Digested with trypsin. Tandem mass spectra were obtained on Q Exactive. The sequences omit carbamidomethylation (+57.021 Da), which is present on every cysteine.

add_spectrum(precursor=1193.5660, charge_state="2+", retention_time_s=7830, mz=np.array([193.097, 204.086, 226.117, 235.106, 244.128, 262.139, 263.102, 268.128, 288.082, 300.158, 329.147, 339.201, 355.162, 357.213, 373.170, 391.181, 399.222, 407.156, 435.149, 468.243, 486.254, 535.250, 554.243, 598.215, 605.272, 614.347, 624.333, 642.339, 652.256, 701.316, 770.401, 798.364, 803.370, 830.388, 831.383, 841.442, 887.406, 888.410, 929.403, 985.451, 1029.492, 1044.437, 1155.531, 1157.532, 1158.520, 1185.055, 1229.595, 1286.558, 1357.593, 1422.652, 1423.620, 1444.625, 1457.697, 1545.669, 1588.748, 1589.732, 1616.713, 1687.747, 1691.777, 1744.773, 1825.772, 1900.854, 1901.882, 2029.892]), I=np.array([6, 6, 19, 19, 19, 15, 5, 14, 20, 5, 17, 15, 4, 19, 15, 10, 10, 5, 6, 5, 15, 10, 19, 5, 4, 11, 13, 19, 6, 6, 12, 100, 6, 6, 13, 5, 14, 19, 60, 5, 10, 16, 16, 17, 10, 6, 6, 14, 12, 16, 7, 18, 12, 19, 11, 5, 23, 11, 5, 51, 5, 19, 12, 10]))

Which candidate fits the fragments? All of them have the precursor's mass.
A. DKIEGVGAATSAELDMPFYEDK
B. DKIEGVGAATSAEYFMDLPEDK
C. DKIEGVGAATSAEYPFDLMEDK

A (DKIEGVGAATSAELDMPFYEDK).

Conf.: 90%
Assigned peaks: b(2)-H2O = 226.117, b(2) = 244.128, y(2) = 262.139, b(3)-H2O = 339.201, b(3) = 357.213, y(3)-H2O = 373.170, y(3) = 391.181, int(IEGV) = 399.222, b(4)-H2O = 468.243, b(4) = 486.254, y(4) = 554.243, a(6) = 614.347, b(6)-H2O = 624.333, b(6) = 642.339, int(PFYED) = 652.256, y(5) = 701.316, b(8) = 770.401, y(6) = 798.364, b(9) = 841.442, y(7) = 929.403, y(8) = 1044.437, b(13) = 1229.595, y(10) = 1286.558, y(11) = 1357.593, y(12) = 1444.625, b(15) = 1457.697, y(13) = 1545.669, b(16) = 1588.748, y(14) = 1616.713, y(15) = 1687.747, y(16) = 1744.773, y(18) = 1900.854, y(19) = 2029.892